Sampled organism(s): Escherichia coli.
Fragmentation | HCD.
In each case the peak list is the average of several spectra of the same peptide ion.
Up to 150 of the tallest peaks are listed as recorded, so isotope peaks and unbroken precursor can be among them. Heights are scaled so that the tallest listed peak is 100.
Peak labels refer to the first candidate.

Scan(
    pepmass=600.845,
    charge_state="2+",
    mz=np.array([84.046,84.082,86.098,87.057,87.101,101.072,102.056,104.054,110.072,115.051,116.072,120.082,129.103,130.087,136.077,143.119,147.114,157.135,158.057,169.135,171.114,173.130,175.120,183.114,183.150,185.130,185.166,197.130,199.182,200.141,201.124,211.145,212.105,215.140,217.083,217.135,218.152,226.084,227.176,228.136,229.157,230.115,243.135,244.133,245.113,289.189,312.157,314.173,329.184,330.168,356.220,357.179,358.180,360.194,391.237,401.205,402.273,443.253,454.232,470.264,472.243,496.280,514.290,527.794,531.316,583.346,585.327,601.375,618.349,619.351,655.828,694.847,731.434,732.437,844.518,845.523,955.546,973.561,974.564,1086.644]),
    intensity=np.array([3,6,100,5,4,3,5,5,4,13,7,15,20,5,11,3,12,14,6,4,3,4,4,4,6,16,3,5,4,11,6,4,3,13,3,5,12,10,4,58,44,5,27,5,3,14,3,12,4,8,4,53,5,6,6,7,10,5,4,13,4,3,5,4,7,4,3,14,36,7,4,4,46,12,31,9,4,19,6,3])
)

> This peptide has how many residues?
A total of 11 residues.

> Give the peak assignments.
- 84.046: imm(E-H2O)
- 84.082: imm(K-NH3)
- 86.098: imm(L/I)
- 87.057: a1
- 87.101: imm(L/I) 13C
- 102.056: imm(E)
- 115.051: b1
- 129.103: y1-H2O
- 130.087: y1-NH3
- 147.114: y1
- 157.135: internal LA-CO
- 185.130: internal LA
- 199.182: internal II-CO
- 200.141: a2
- 201.124: y2-NH3
- 215.140: internal LE-CO
- 217.083: internal SE
- 218.152: y2
- 227.176: internal II
- 228.136: b2
- 243.135: internal LE
- 289.189: y3
- 312.157: internal ISE-H2O
- 314.173: internal ELA
- 329.184: a3
- 330.168: internal ISE
- 356.220: internal LEI
- 357.179: b3
- 358.180: b3 13C
- 401.205: internal SELA
- 402.273: y4
- 443.253: internal EIIS
- 470.264: b4
- 514.290: y5-NH3
- 531.316: y5
- 583.346: b5
- 618.349: y6
- 619.351: y6 13C
- 731.434: y7
- 732.437: y7 13C
- 844.518: y8
- 845.523: y8 13C
- 955.546: y9-H2O
- 973.561: y9
- 974.564: y9 13C
- 1086.644: y10

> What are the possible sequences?
[+43.0058]-ALEIISELAAK
Est. probability: 99%

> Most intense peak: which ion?
mz=86.098; ion=imm(L/I); description=the immonium ion of leucine or isoleucine